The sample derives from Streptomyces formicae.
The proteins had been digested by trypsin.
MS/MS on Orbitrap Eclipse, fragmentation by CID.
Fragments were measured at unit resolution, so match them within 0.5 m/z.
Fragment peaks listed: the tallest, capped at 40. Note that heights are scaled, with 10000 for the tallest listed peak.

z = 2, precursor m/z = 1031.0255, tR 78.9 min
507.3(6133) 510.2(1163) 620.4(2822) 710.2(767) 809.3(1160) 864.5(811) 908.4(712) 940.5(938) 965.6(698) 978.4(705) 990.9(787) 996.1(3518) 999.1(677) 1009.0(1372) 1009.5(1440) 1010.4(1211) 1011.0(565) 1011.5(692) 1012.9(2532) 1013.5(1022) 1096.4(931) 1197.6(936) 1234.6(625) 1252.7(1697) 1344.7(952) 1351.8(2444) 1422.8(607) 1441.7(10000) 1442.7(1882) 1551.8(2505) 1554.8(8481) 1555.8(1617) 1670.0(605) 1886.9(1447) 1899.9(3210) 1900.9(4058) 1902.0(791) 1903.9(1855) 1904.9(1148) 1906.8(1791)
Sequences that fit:
* (tmtpro)-SDLPFTSTVVAEGYDR (99%)
Theoretical neutral mass: 2060.0387 Da
Mass error: -1.1 ppm
Bond coverage: 13 of 15
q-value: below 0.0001
Taxon: Streptomyces formicae
Stretches of unproven order: G13-D15
Fragment annotation: [(507.3, "b2+"), (510.2, "y4+"), (620.4, "b3+"), (710.2, "y6+"), (809.3, "y7+"), (864.5, "b5+"), (908.4, "y8+"), (965.6, "b6+"), (1009.5, "y9+"), (1096.4, "y10+"), (1197.6, "y11+"), (1234.6, "b9-H2O+"), (1252.7, "b9+"), (1344.7, "y12+"), (1351.8, "b10+"), (1422.8, "b11+"), (1441.7, "y13+"), (1442.7, "y13+ M+1"), (1551.8, "b12+"), (1554.8, "y14+"), (1555.8, "y14+ M+1"), (1670.0, "y15+"), (1886.9, "b15+")]